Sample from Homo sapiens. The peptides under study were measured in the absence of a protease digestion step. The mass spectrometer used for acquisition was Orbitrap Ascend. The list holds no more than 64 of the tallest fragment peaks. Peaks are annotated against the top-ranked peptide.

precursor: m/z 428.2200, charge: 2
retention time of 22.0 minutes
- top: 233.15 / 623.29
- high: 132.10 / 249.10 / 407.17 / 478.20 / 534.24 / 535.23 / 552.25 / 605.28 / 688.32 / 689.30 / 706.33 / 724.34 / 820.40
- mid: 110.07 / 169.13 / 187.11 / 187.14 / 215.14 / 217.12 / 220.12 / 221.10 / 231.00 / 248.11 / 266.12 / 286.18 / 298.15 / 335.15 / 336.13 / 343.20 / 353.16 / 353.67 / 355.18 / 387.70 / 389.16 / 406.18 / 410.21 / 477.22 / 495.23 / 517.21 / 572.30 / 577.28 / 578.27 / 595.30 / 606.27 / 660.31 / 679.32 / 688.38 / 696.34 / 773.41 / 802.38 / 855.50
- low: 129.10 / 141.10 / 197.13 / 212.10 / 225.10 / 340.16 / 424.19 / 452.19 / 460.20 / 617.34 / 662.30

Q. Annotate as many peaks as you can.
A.
- y(1), 132.10
- y(2), 233.15
- b(2), 266.12
- b(3), 353.16
- b(4), 424.19
- b(5), 495.23
- b(6), 552.25
- b(7), 623.29
- b(8), 724.34
- y(2)-H2O, 215.14
- y(3)-H2O, 286.18
- y(4)-H2O, 343.20
- y(7)-H2O, 572.30
- y(8)-H2O 2+, 355.18
- b(2)-H2O, 248.11
- b(2)-NH3, 249.10
- b(3)-H2O, 335.15
- b(3)-NH3, 336.13
- b(4)-H2O, 406.18
- b(4)-NH3, 407.17
- b(5)-H2O, 477.22
- b(5)-NH3, 478.20
- b(6)-H2O, 534.24
- b(6)-NH3, 535.23
- b(7)-H2O, 605.28
- b(7)-NH3, 606.27
- b(8)-H2O, 706.33
- b(8)-H2O 2+, 353.67
- a(7), 595.30
- a(8), 696.34
- HS internal, 225.10
- immonium H, 110.07

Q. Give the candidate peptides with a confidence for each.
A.
* QHSAAGATI [99%]

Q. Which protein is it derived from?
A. POU domain, class 2, transcription factor 1 (POU2F1, P14859), residues 145 to 153.

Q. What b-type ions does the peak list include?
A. b2, b3, b4, b5, b6, b7 and b8.

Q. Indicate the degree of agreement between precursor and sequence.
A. Referenced to the computed m/z of 428.2196, the error is +1.0 ppm.